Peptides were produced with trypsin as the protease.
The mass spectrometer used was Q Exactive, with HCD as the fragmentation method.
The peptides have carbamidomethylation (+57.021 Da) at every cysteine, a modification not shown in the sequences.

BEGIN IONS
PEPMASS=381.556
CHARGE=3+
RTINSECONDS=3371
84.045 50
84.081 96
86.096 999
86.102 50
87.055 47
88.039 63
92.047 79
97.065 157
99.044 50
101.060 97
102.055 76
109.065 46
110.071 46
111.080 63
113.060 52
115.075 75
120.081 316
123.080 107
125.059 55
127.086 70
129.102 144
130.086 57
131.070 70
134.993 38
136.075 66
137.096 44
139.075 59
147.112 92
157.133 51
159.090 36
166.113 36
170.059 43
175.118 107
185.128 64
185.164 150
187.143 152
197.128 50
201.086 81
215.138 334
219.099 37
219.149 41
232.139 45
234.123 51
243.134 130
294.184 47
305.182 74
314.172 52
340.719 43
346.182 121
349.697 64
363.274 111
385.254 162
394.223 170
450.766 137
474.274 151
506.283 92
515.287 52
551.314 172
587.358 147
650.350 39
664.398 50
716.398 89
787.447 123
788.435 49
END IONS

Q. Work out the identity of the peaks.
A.
175.118 y1+
232.139 y2+
346.182 y3+
474.274 y4+
587.358 y5+
294.184 y5++
716.398 y6+
787.447 y7+
394.223 y7++
450.766 y8++
515.287 y9++
243.134 b2+
349.697 y6-H2O++
506.283 y9-H2O++
215.138 a2+
157.133 internal LA-CO
185.128 internal LA
201.086 internal AE
314.172 internal ELA
84.045 immonium E-H2O
84.081 immonium K-NH3
86.096 immonium L/I
87.055 immonium N
102.055 immonium E

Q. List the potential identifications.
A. LELAEIKNGR 0.99

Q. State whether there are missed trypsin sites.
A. Missed after K7; count 1.

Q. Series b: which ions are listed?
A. b2.

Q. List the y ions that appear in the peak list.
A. y1, y2, y3, y4, y5, y6, y7, y8 and y9.